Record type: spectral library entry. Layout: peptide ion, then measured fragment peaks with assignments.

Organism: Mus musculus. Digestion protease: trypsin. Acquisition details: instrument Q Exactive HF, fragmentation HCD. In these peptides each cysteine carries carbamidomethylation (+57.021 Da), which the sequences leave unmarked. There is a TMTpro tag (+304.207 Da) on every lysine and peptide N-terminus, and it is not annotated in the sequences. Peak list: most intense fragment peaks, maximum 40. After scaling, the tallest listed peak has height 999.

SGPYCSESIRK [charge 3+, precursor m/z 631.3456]
175.119 / 275,
230.170 / 830,
233.180 / 156,
305.214 / 688 (whole tag),
323.225 / 308,
388.288 / 334,
392.246 / 531 (b1),
404.273 / 159 (y4++),
449.268 / 555 (b2),
451.320 / 842 (y1),
581.224 / 145,
590.396 / 254 (y2-NH3),
621.427 / 155,
681.389 / 193 (a4),
699.364 / 143,
709.385 / 364 (b4),
730.363 / 366,
750.893 / 209 (y10++),
794.411 / 144,
860.443 / 185,
866.447 / 226,
867.952 / 243,
868.452 / 451,
868.956 / 763,
869.455 / 898,
1107.643 / 277,
1287.587 / 149,
1303.596 / 146,
1304.600 / 265,
1508.740 / 191,
1564.761 / 282,
1566.762 / 217,
1571.749 / 247,
1575.767 / 209,
1577.769 / 410,
1579.776 / 300,
1581.787 / 966,
1583.783 / 999,
1610.786 / 162,
1612.785 / 156
Assignment confidence: 99%

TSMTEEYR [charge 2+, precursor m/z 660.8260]
136.062 / 62,
136.076 / 260 (immonium Y),
152.057 / 101,
158.093 / 205 (y1-NH3),
175.119 / 506 (y1),
206.093 / 148,
212.466 / 67,
212.475 / 67,
212.503 / 68,
212.509 / 76,
230.171 / 109,
231.098 / 50 (int TE),
233.181 / 52,
247.108 / 52,
305.214 / 95 (whole tag),
321.156 / 198 (y2-NH3),
323.225 / 97,
338.182 / 999 (y2),
360.140 / 71 (int TEE),
406.262 / 137 (b1),
434.257 / 129,
467.225 / 201 (y3),
475.284 / 48 (b2-H2O),
493.295 / 117 (b2),
596.269 / 57 (y4),
606.325 / 48 (b3-H2O),
624.334 / 119 (b3),
707.372 / 52 (b4-H2O),
725.382 / 106 (b4),
854.425 / 142 (b5),
915.388 / 82 (y7),
983.468 / 126 (b6),
1142.488 / 83,
1143.486 / 119,
1145.496 / 75,
1147.500 / 77,
1159.508 / 213,
1160.506 / 370,
1163.517 / 290,
1164.521 / 311
Assignment confidence: 99%

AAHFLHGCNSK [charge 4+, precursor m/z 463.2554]
120.081 / 315 (immonium F),
194.648 / 54,
195.088 / 188 (int HG),
223.156 / 53 (int LH-CO),
230.170 / 146,
246.099 / 72,
251.150 / 145 (int LH),
278.680 / 195,
292.677 / 738 (b3++),
305.214 / 379 (whole tag),
308.172 / 65 (int LHG),
318.526 / 225,
323.225 / 142,
327.858 / 123 (b6+++),
336.167 / 74,
348.256 / 143 (a1),
352.540 / 61,
359.118 / 91,
366.212 / 500 (b4++),
369.873 / 59,
376.252 / 695 (b1),
380.208 / 102,
388.288 / 177,
398.219 / 77 (int HFL),
419.294 / 90 (a2),
422.754 / 127 (b5++),
446.286 / 61,
447.289 / 999 (b2),
451.320 / 514 (y1),
477.285 / 82,
519.794 / 66 (b7++),
538.353 / 213 (y2),
556.354 / 81 (a3),
584.348 / 474 (b3),
635.370 / 130 (y3-NH3),
652.395 / 80 (y3),
703.422 / 85 (a4),
731.416 / 216 (b4),
844.500 / 140 (b5),
869.446 / 52 (y5)
Assignment confidence: 99%

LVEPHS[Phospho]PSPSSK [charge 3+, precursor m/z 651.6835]
157.097 / 84 (int PS-CO),
167.082 / 58 (int PS-H2O),
185.092 / 67 (int PS),
207.088 / 46,
207.124 / 122 (int PH-CO),
217.109 / 72,
230.170 / 117,
233.181 / 72,
235.119 / 557 (int PH),
254.114 / 83,
260.151 / 116,
304.140 / 105,
305.214 / 193 (whole tag),
323.225 / 163,
361.722 / 97 (y4++),
388.288 / 80,
390.304 / 158 (a1),
418.298 / 474 (b1),
426.767 / 84,
440.764 / 76 (b5++),
451.320 / 220 (y1),
457.211 / 80,
475.275 / 211 (b6-H3PO4++),
509.804 / 47,
517.367 / 413 (b2),
523.801 / 56 (b7-H3PO4++),
538.352 / 239 (y2),
558.313 / 50,
605.331 / 63 (y9-H3PO4++),
618.415 / 117 (a3),
619.023 / 67 (p-H3PO4+++),
625.384 / 166 (y3),
646.410 / 999 (b3),
722.437 / 563 (y4),
743.463 / 108 (b4),
809.470 / 79 (y5),
847.965 / 45,
906.522 / 152 (y6),
949.546 / 48 (b6-H3PO4),
975.544 / 97 (y7-H3PO4)
Assignment confidence: 99%

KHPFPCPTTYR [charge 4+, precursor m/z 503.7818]
120.081 / 57 (immonium F),
158.093 / 41 (y1-NH3),
175.119 / 108 (y1),
217.134 / 215,
230.096 / 202 (int PC-CO),
230.170 / 62,
258.091 / 162 (int PC),
282.145 / 50,
282.865 / 112,
288.203 / 71,
292.196 / 49 (b2+++),
294.693 / 41,
305.214 / 105 (whole tag),
322.241 / 45,
323.225 / 144,
355.264 / 95,
364.239 / 110,
368.760 / 59,
369.262 / 386 (b1++),
388.288 / 64,
392.247 / 54,
423.794 / 400,
425.934 / 48,
437.290 / 91,
437.791 / 999 (b2++),
451.320 / 134,
532.833 / 63,
540.278 / 49 (y4),
545.855 / 118,
559.852 / 73 (b4++),
582.400 / 45,
588.378 / 41,
619.321 / 48 (y5-H2O),
620.302 / 59 (y5-NH3),
637.331 / 662 (y5),
692.463 / 52,
719.457 / 74,
737.517 / 42 (b1),
797.362 / 92 (y6),
894.414 / 305 (y7)
Assignment confidence: 99%